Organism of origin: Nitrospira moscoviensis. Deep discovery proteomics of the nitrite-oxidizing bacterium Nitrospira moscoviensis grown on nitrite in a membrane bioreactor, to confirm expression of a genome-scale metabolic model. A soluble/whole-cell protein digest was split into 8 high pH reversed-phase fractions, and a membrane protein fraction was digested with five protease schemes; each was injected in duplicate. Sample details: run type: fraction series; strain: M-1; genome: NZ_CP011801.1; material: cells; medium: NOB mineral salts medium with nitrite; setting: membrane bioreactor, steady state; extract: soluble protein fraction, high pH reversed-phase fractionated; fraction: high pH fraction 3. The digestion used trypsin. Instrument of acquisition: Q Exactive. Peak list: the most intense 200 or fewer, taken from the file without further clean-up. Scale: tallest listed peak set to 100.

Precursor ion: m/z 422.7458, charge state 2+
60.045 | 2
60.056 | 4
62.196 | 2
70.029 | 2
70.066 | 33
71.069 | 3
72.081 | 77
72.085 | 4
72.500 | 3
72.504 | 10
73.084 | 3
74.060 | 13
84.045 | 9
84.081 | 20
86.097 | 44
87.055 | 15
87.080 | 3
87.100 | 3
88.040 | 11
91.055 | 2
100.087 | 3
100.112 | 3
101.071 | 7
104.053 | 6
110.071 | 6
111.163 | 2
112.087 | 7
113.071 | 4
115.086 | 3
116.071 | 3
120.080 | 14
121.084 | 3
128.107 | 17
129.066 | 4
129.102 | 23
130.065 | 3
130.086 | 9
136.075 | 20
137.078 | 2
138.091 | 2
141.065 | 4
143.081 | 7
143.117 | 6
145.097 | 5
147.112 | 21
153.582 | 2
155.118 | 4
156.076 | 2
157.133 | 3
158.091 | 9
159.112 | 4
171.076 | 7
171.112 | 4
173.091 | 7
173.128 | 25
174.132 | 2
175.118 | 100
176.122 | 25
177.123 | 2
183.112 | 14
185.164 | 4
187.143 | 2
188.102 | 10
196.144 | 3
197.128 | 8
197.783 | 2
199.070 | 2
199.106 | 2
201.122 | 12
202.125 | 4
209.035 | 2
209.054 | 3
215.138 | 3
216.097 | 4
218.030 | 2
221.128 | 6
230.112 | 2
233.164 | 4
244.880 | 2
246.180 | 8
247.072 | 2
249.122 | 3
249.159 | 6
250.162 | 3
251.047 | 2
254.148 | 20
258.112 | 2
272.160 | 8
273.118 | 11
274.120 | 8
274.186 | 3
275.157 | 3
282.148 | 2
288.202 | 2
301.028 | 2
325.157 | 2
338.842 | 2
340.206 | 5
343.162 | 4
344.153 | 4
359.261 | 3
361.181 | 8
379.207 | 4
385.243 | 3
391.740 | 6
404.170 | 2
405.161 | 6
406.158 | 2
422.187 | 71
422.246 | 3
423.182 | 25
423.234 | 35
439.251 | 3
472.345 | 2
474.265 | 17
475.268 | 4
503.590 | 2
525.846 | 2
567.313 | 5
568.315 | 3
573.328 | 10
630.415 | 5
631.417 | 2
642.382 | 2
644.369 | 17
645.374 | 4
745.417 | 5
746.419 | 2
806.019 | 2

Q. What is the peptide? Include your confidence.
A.
1. VTAVLADR (99%)

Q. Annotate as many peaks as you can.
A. 72.081 is immonium V, 74.060 is immonium T, 86.097 is immonium L/I, 87.100 is immonium L/I+i, 88.040 is immonium D, 112.087 is immonium R-17, 143.117 is internal AV-28, 145.097 is internal TA-28, 158.091 is y1-17, 171.112 is internal AV, 173.091 is internal TA, 173.128 is a2, 174.132 is a2+i, 175.118 is y1, 176.122 is y1+i, 177.123 is y1+2i, 183.112 is b2-18, 201.122 is b2, 202.125 is b2+i, 254.148 is b3-18, 272.160 is b3, 273.118 is y2-17, 344.153 is y3-17, 361.181 is y3, 385.243 is internal TAVL, 474.265 is y4, 475.268 is y4+i, 573.328 is y5, 644.369 is y6, 645.374 is y6+i, 745.417 is y7, 746.419 is y7+i

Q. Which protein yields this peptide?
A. threonine-phosphate decarboxylase (cobD, A0A0K2GBD4), residues 124 to 131.

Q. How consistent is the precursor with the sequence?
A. Since the calculated m/z is 422.7480, the error works out to -5.2 ppm.

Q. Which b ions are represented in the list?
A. b2 and b3.